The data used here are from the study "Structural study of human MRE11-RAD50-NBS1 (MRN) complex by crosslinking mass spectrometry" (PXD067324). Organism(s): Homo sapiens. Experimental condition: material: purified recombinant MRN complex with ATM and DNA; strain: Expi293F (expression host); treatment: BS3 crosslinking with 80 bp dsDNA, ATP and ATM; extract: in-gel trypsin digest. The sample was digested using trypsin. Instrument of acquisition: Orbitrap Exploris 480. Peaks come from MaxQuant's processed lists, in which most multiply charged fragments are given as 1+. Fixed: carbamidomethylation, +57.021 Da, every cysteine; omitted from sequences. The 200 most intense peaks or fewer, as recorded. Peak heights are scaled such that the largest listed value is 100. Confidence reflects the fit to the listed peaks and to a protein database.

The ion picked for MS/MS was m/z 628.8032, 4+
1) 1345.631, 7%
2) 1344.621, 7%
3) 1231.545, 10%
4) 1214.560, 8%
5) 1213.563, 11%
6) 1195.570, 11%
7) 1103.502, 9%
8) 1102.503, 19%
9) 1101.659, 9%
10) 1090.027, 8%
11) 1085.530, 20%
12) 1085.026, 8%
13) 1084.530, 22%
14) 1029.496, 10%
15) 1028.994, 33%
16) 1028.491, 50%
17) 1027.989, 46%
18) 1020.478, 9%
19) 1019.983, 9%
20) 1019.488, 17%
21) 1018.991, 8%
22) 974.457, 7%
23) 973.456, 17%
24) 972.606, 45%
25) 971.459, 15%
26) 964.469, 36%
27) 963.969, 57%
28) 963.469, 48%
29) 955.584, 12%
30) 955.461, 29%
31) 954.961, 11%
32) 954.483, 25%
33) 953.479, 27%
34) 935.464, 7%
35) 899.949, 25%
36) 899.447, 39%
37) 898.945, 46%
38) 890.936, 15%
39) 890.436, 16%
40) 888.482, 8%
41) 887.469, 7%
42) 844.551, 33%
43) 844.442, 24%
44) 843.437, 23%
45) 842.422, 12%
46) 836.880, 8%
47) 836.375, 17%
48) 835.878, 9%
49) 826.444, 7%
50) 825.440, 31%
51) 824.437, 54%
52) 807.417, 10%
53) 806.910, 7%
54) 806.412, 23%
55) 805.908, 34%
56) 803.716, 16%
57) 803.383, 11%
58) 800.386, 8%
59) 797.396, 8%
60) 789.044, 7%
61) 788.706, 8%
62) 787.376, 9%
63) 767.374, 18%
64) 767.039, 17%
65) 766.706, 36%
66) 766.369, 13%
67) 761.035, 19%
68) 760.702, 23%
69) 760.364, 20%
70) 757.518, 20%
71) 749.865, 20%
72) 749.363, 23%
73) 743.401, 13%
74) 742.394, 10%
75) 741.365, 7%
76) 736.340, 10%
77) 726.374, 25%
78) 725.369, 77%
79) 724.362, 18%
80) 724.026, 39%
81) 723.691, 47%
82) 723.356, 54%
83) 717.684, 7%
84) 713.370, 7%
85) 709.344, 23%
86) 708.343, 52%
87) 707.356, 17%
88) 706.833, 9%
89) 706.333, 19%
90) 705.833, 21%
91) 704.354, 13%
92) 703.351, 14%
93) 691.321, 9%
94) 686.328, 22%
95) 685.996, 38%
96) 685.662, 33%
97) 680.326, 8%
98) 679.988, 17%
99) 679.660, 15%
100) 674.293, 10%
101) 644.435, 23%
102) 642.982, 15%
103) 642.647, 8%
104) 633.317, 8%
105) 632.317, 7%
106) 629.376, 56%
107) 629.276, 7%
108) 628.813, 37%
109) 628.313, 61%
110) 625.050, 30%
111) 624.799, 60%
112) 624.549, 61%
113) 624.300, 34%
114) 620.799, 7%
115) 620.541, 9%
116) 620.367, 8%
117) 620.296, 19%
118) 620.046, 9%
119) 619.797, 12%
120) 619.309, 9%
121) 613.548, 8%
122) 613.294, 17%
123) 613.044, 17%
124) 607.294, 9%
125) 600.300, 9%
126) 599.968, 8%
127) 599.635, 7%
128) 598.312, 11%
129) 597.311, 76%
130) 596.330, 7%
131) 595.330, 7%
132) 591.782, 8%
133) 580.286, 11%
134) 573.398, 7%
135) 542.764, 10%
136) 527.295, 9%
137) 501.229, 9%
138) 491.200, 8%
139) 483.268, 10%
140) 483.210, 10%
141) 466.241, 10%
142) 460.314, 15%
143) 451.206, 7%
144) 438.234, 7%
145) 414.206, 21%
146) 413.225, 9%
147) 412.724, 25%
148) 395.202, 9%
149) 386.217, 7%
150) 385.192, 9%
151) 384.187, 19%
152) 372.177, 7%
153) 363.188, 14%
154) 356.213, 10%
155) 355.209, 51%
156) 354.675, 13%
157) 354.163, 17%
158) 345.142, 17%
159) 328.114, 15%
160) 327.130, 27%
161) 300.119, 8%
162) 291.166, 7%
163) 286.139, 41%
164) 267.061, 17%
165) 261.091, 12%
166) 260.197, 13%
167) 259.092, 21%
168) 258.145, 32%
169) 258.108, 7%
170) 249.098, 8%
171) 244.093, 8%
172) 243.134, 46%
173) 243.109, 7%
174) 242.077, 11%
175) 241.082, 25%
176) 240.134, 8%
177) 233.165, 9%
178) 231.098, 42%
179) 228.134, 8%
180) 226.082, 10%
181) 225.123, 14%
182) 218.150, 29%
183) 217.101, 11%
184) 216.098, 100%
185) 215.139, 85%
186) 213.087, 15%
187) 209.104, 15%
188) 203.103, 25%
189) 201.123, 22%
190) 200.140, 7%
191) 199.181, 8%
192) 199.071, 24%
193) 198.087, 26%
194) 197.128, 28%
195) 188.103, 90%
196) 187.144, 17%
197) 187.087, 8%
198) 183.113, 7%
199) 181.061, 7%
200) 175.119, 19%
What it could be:
1) NTELEEWLRQEMEVQNQHAK (high)
Mods: none
Elemental formula: C106H166N32O37S
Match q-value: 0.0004
Taxon: Homo sapiens
Observed mass: 2511.184 Da
Labelled peaks: y2 218.150, y3 355.209, y4 483.268, y5 597.311, y6 725.369, y6(2+) 363.188, y7 824.437, y7(2+) 412.724, y8 953.479, y9 1084.530, y9(2+) 542.764, y10 1213.563, y12(2+) 749.363, y13(2+) 805.908, y14(2+) 898.945, y14(3+) 599.635, y15(2+) 963.469, y15(3+) 642.647, y16(2+) 1027.989, y16(3+) 685.662, y17(3+) 723.356, y18(3+) 766.369, b2 216.098, b3 345.142, y2-H2O 200.140, y2-NH3 201.123, y4-NH3 466.241, y5-NH3 580.286, y6-NH3 708.343, y6-NH3(2+) 354.675, y8-H2O 935.464, y13-NH3(2+) 797.396, y14-NH3(2+) 890.436, y15-NH3(2+) 954.961, y16-H2O(2+) 1018.991, b2-H2O 198.087, b2-NH3 199.071, b3-H2O 327.130, b3-NH3 328.114, b11-H2O(2+) 705.833, b13-H2O(2+) 835.878, b13-NH3(2+) 836.375, a2 188.103, p-H2O(4+) 624.300, p-NH3(4+) 624.549, TE-CO internal 203.103, HA internal 209.104, TE-H2O internal 213.087, EL-CO internal 215.139, EL-H2O internal 225.123, VQ internal 228.134, TE internal 231.098, EE-H2O internal 241.082, QN internal 243.109, EL internal 243.134, QE internal 258.108, EE internal 259.092, EM internal 261.091, ELE-H2O internal 354.163, ELE internal 372.177, NQHA internal 451.206, LRQE internal 527.295, b2 isotope 217.101, y3 isotope 356.213, y7(2+) isotope 413.225, y5 isotope 598.312, y14(3+) isotope 599.968, y14(3+) 2nd isotope 600.300, p-NH3(4+) isotope 624.799, p-NH3(4+) 2nd isotope 625.050, y15(3+) isotope 642.982, y16(3+) isotope 685.996, y16(3+) 2nd isotope 686.328, b11-H2O(2+) isotope 706.333, b11-H2O(2+) 2nd isotope 706.833, y6-NH3 isotope 709.344, y17(3+) isotope 723.691, y17(3+) 2nd isotope 724.026, y17(3+) 3rd isotope 724.362, y6 isotope 726.374, y12(2+) isotope 749.865, y18(3+) isotope 766.706, y18(3+) 2nd isotope 767.039, y18(3+) 3rd isotope 767.374, y13(2+) isotope 806.412, y13(2+) 2nd isotope 806.910, y13(2+) 3rd isotope 807.417, y7 isotope 825.440, y7 2nd isotope 826.444, b13-NH3(2+) isotope 836.880, y14-NH3(2+) isotope 890.936, y14(2+) isotope 899.447, y14(2+) 2nd isotope 899.949, y8 isotope 954.483, y15(2+) isotope 963.969, y15(2+) 2nd isotope 964.469, y16-H2O(2+) isotope 1019.488, y16-H2O(2+) 2nd isotope 1019.983, y16-H2O(2+) 3rd isotope 1020.478, y16(2+) isotope 1028.491, y16(2+) 2nd isotope 1028.994, y16(2+) 3rd isotope 1029.496, y9 isotope 1085.530, y10 isotope 1214.560